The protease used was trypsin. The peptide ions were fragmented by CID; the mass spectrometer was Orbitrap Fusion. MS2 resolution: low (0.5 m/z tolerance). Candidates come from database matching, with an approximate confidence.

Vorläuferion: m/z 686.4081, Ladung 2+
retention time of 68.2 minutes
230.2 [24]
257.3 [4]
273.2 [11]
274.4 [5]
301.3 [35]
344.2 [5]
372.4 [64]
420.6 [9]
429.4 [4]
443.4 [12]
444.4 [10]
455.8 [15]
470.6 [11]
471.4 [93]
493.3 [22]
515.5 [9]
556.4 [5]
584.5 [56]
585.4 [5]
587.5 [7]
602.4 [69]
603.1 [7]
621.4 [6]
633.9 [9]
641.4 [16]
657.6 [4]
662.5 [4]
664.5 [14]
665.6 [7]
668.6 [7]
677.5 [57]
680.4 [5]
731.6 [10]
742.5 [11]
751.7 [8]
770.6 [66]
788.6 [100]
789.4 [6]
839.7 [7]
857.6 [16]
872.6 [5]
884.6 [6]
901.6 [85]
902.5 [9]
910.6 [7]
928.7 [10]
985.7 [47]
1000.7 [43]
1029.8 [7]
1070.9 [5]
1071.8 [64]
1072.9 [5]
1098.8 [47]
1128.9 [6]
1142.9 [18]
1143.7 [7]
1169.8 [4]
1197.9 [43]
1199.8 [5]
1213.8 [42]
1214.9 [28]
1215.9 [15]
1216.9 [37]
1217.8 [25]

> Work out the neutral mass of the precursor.
It is 1370.802 Da, since (m/z − 1.00728) × 2 gives that value.

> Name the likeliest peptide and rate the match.
#1 (+229.16)-AAVLGESAGLVR, 99%

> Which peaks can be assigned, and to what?
444.4 y4 | 515.5 y5 +A | 602.4 y6 +S | 731.6 y7 +E | 788.6 y8 +G | 901.6 y9 +L | 1000.7 y10 +V | 1071.8 y11 +A | 301.3 b1 +(+229.16)-A | 372.4 b2 +A | 471.4 b3 +V | 584.5 b4 +L | 641.4 b5 +G | 770.6 b6 +E | 857.6 b7 +S | 928.7 b8 +A | 985.7 b9 +G | 1098.8 b10 +L | 1197.9 b11 +V | 257.3 y2-17 | 884.6 y9-17 | 839.7 b7-18 | 910.6 b8-18 | 273.2 a1 | 344.2 a2 | 443.4 a3 | 1169.8 a11 | 677.5 prec-18^2+ | 789.4 y8 13C | 902.5 y9 13C | 1072.9 y11 13C